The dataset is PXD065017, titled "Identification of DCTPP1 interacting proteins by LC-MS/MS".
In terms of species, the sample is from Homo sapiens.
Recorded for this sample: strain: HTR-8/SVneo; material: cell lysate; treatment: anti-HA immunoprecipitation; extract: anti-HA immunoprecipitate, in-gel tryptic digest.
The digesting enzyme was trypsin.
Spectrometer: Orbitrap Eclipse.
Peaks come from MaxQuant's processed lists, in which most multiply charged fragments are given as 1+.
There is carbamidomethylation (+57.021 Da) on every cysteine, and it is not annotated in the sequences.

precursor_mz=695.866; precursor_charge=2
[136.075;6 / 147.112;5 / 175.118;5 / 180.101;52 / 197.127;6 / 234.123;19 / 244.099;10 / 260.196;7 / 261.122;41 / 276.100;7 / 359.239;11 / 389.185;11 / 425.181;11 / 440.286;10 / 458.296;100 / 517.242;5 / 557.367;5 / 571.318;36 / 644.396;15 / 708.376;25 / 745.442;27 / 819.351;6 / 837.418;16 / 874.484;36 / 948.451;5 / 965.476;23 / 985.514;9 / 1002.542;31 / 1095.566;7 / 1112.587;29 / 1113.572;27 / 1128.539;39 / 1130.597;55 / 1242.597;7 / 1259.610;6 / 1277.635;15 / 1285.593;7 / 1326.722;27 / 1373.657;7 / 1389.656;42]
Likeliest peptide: IM(ox)QQETSVPTLK (99%)
Mods: oxidation on M2
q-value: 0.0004
Source protein: FMR1-interacting protein NUFIP2 (NUFIP2, Q7Z417)
Position in protein: 244-255
Precursor neutral mass: 1389.717 Da
Order not shown by the fragments: P9-T10
Interpreted peaks: 147.112: y1; 197.127: b2-CH4SO; 260.196: y2; 261.122: b2; 276.100: int. M(ox)Q; 389.185: b3; 440.286: y4-H2O; 458.296: y4; 517.242: b4; 557.367: y5; 644.396: y6; 745.442: y7; 874.484: y8; 985.514: y9-NH3; 1002.542: y9; 1112.587: y10-H2O; 1113.572: y10-NH3; 1130.597: y10; 1277.635: y11